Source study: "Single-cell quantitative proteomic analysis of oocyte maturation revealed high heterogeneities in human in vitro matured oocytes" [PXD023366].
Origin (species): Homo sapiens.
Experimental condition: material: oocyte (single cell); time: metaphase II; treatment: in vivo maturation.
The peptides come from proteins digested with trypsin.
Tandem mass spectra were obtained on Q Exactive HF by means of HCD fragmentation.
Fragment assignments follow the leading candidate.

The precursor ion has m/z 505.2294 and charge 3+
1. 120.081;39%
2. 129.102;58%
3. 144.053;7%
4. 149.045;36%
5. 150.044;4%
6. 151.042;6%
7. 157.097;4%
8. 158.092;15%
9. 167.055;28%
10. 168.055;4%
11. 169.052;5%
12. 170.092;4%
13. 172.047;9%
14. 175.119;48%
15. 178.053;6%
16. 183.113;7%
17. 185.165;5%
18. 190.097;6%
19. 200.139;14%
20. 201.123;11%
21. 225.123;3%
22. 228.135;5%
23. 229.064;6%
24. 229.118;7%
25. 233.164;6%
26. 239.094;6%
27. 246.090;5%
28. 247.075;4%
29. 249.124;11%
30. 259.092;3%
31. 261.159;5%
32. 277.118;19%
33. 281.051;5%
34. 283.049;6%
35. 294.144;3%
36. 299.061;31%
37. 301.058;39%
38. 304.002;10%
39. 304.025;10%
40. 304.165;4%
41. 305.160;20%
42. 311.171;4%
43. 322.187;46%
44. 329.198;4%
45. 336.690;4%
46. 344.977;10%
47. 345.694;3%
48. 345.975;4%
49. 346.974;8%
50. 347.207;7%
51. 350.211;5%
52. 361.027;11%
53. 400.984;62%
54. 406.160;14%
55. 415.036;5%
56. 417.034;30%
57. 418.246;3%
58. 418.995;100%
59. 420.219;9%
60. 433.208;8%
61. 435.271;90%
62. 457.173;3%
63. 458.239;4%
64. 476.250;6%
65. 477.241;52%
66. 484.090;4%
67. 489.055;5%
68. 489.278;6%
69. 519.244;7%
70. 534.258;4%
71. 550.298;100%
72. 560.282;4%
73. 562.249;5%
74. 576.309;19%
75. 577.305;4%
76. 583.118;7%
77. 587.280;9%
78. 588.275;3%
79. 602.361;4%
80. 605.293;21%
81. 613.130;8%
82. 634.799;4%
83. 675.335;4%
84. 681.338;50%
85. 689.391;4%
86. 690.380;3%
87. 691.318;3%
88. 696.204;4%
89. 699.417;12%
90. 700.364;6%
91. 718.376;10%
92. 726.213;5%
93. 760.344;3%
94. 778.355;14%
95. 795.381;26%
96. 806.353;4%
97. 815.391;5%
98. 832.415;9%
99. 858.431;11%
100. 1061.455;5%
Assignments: y5 = 477.241 | y1 = 175.119 | y6 = 576.309 | y1-NH3 = 158.092 | y4 = 420.219 | b5 = 613.130 | b6 = 726.213 | b4 = 484.090 | y7-NH3++ = 336.690 | y7 = 689.391
Peptide: SDIDEIVLVGGSTR + an iron(III) ion in place of three protons (+52.911 Da) (site open) (possible, 40%); else something else (possible, 60%)
Precursor neutral mass: 1512.666 Da